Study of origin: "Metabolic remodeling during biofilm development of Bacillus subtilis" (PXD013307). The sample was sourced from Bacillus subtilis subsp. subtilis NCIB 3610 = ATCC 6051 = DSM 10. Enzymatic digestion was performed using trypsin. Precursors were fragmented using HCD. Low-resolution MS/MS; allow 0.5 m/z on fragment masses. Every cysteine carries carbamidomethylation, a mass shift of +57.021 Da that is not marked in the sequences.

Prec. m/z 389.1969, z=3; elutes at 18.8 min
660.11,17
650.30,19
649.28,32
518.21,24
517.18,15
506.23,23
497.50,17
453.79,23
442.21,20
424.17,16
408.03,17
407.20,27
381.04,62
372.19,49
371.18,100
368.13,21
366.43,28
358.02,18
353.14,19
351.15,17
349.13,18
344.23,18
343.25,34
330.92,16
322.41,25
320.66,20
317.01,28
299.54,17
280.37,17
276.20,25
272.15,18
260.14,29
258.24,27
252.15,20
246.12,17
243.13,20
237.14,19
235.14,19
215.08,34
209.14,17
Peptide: GDNHVHVM(+15.99)IK (very strong)
Formula: C49H80N16O15S
Precursor error: -1.8 ppm
Share of listed intensity explained: 21%
Bond coverage: 6 of 9
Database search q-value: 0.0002
Precursor neutral mass: 1164.569 Da
Peak annotations:
660.11,17 b(6)
650.30,19 unassigned
649.28,32 unassigned
518.21,24 unassigned
517.18,15 unassigned
506.23,23 y(4)
497.50,17 y(8)^2+
453.79,23 b(8)^2+
442.21,20 unassigned
424.17,16 b(4)
408.03,17 unassigned
407.20,27 y(3)
381.04,62 unassigned
372.19,49 unassigned
371.18,100 unassigned
368.13,21 unassigned
366.43,28 unassigned
358.02,18 unassigned
353.14,19 unassigned
351.15,17 unassigned
349.13,18 unassigned
344.23,18 unassigned
343.25,34 unassigned
330.92,16 b(6)^2+
322.41,25 y(5)^2+
320.66,20 unassigned
317.01,28 unassigned
299.54,17 unassigned
280.37,17 unassigned
276.20,25 unassigned
272.15,18 unassigned
260.14,29 y(2)
258.24,27 unassigned
252.15,20 unassigned
246.12,17 unassigned
243.13,20 y(2)-NH3
237.14,19 unassigned
235.14,19 unassigned
215.08,34 unassigned
209.14,17 unassigned